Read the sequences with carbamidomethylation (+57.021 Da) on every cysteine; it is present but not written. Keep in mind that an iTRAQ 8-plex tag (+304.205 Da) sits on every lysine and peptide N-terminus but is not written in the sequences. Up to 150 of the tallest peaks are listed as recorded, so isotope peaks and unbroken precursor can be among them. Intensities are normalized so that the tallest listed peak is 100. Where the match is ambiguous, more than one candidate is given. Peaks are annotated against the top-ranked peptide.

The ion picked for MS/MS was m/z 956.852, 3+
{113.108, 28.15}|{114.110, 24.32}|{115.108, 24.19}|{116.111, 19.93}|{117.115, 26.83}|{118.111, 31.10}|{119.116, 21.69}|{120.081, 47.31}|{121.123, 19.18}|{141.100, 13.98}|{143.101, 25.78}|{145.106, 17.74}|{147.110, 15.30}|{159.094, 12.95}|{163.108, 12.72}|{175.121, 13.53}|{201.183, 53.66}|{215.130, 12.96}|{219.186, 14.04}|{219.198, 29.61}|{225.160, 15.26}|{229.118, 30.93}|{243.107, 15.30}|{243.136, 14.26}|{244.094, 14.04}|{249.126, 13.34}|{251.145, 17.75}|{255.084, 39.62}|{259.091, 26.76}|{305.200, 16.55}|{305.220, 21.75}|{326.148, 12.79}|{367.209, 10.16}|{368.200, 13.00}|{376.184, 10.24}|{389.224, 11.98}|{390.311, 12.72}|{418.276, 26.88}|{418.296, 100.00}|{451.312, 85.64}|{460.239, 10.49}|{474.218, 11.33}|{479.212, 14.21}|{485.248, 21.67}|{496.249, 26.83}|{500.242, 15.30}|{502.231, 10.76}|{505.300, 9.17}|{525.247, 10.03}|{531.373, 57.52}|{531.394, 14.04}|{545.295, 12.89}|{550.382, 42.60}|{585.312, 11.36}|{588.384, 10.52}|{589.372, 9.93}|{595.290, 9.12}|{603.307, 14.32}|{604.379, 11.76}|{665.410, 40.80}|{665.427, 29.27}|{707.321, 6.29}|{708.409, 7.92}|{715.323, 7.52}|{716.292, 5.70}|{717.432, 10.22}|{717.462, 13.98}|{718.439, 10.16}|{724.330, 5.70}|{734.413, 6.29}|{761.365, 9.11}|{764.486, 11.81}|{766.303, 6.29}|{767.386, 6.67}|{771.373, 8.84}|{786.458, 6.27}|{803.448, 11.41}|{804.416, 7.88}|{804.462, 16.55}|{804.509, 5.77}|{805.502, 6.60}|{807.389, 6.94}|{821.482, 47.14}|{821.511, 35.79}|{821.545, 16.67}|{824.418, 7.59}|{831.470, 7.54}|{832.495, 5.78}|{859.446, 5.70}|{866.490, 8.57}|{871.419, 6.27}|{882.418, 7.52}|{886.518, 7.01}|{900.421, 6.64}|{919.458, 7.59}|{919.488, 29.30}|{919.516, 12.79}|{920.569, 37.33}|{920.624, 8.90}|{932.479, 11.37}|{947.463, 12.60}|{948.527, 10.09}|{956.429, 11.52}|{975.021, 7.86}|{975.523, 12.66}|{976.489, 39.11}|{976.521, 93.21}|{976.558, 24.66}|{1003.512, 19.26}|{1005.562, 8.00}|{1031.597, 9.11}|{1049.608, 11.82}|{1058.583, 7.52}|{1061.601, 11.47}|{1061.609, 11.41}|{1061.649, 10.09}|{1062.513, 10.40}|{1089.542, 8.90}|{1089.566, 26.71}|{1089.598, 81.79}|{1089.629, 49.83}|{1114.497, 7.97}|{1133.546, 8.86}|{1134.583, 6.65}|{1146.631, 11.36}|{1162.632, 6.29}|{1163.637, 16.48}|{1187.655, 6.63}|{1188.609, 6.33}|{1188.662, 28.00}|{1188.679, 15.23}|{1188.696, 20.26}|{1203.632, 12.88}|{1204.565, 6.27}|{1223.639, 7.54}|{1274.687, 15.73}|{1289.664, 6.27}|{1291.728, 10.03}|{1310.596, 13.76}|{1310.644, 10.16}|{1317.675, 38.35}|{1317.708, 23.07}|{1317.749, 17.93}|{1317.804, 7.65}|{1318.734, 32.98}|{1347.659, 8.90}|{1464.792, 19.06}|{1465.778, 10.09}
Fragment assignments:
451.312  y1 +K
550.382  y2 +V
665.410  y3 +D
764.486  y4 +V
821.511  y5 +G
920.569  y6 +V
1049.608  y7 +E
1163.637  y8 +N
1291.728  y9 +Q
975.523  y15 2+
418.296  b1 +I
531.373  b2 +I
717.432  b4 +GE
804.462  b5 +S
919.516  b6 +D
976.521  b7 +G
1089.598  b8 +I
1188.679  b9 +V
1317.708  b10 +E
1464.792  b11 +F
1031.597  y7-H2O
1146.631  y8-NH3
1274.687  y9-NH3
786.458  b5-H2O
948.527  a7
1061.609  a8
376.184  int(VEF)
113.108  reporter ion
114.110  reporter ion
115.108  reporter ion
116.111  reporter ion
117.115  reporter ion
118.111  reporter ion
119.116  reporter ion
121.123  reporter ion
Proposed peptides:
1. IIGESDGIVEFLQNEVGVDVK (prob. 0.99)
Mods: only the fixed ones | Calculated monoisotopic mass: 2867.5742 Da | Bond coverage: 19 of 20

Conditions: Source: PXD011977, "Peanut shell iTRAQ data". Source species: Arachis hypogaea. The sample: run type: fraction series; material: shell; extract: high-pH reversed-phase peptide fraction; itraq channels: mixed treatment conditions. Peptides were produced with trypsin as the protease. Data acquired on TripleTOF 5600.